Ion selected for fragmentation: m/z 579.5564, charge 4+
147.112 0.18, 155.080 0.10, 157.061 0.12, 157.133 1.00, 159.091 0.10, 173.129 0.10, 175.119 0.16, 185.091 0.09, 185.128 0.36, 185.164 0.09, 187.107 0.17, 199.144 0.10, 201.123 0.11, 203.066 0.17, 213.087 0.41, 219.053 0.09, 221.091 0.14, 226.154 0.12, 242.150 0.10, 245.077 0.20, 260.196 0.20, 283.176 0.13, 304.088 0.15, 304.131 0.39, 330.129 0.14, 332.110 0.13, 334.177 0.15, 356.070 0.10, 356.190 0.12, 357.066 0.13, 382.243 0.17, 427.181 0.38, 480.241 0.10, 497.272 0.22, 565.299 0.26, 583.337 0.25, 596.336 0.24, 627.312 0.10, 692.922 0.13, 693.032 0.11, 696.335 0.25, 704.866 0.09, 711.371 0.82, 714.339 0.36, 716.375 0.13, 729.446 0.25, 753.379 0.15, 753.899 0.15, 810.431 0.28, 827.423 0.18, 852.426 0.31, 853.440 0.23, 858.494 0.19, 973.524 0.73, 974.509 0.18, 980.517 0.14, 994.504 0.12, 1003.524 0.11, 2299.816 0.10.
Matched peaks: 147.112 is y(1) | 260.196 is y(2) | 583.337 is y(4) | 852.426 is y(7) | 980.517 is y(8) | 704.866 is y(12)(2+) | 753.379 is y(13)(2+) | 565.299 is y(20)(4+) | 155.080 is b(2) | 283.176 is b(3) | 382.243 is b(4) | 497.272 is b(5) | 596.336 is b(6) | 711.371 is b(7) | 356.190 is b(7)(2+) | 810.431 is b(8) | 480.241 is b(5)-17 | 330.129 is int(DVD) | 427.181 is int(DVPD) | 159.091 is W immonium
Likeliest peptide: GPKVDVDVPDVDVKGPDWHLK
Confidence: 99%
Next best: n/a
Calculated mass: 2314.1957 Da | Error: +0.3 ppm | Explained intensity: 36% | Bond coverage: 14 of 20 | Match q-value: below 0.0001 | From protein: AHNAK nucleoprotein (AHNAK, A0A3Q1NE82) | Protein's organism: Bos taurus | Measured neutral mass: 2314.196 Da | Order not fixed by the main ion series: D10-V13, G15-D17, W18-H19
Likely also present: SDEISFADFK, 2+, precursor 579.77. Ions: 203.066 is b(2) | 332.110 is b(3) | 627.312 is y(5) | 714.339 is y(6) | 827.423 is y(7)

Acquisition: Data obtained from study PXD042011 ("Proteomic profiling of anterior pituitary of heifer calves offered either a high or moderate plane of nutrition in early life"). Sample origin: Bos taurus. Experimental condition: material: anterior pituitary; time: 21 weeks of age. The digesting enzyme was trypsin. Spectra were acquired by HCD fragmentation; the instrument was Q Exactive HF.